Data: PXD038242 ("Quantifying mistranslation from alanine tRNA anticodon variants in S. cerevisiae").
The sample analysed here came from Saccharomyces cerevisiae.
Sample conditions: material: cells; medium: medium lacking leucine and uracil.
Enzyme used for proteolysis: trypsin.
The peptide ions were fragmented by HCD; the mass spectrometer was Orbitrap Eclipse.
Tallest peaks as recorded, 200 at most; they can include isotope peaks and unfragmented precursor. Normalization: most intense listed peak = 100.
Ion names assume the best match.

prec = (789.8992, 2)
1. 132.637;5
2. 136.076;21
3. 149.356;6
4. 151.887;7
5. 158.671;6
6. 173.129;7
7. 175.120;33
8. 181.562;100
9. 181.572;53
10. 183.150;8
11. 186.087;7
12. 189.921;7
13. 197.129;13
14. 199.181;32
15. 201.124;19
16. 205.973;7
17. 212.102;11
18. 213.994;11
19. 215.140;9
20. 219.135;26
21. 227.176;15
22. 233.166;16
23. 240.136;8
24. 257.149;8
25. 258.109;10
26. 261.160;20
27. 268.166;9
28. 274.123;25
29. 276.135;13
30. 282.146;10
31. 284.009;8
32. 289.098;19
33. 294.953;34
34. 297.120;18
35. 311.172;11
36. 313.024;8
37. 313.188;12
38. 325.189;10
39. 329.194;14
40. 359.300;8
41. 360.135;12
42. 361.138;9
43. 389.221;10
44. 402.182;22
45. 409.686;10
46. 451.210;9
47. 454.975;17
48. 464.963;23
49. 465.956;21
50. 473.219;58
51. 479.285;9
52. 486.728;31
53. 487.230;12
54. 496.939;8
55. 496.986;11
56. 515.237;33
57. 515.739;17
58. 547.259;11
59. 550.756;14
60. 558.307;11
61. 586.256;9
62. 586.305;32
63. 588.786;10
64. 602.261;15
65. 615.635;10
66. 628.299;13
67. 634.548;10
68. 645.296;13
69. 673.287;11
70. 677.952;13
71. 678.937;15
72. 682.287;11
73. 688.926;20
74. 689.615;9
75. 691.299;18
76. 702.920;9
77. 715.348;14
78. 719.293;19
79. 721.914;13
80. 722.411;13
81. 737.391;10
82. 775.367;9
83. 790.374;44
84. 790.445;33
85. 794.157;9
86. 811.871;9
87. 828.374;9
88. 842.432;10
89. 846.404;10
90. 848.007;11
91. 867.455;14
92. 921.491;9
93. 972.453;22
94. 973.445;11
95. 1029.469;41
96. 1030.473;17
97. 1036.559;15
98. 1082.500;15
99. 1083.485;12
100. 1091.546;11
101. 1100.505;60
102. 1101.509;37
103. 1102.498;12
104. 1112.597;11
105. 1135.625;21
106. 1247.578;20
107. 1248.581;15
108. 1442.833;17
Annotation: 219.135 [y2] | 479.285 [y4] | 274.123 [b2] | 402.182 [b3] | 473.219 [b4] | 586.305 [b5] | 715.348 [b6] | 972.453 [b9] | 1029.469 [b10] | 1100.505 [b11] | 1247.578 [b12] | 201.124 [y2-H2O] | 1082.500 [b11-H2O] | 1083.485 [b11-NH3] | 558.307 [a5] | 186.087 [GAG internal] | 258.109 [EGA internal] | 276.135 [GAF internal] | 313.188 [QAI internal] | 360.135 [C[Carbamidomethyl]QA internal] | 389.221 [GAFL internal] | 1030.473 [b10+i] | 1101.509 [b11+i] | 1248.581 [b12+i]
Best candidate: LC[Carbamidomethyl]QAIEEGAGAFLLS - almost certain
Modifications: carbamidomethylation on C2 | Error: +5.0 ppm | Intensity explained: 29% | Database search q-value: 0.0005 | Source protein: Ubiquitin fusion degradation protein 4 (UFD4, P33202) | Precursor neutral mass: 1577.784 Da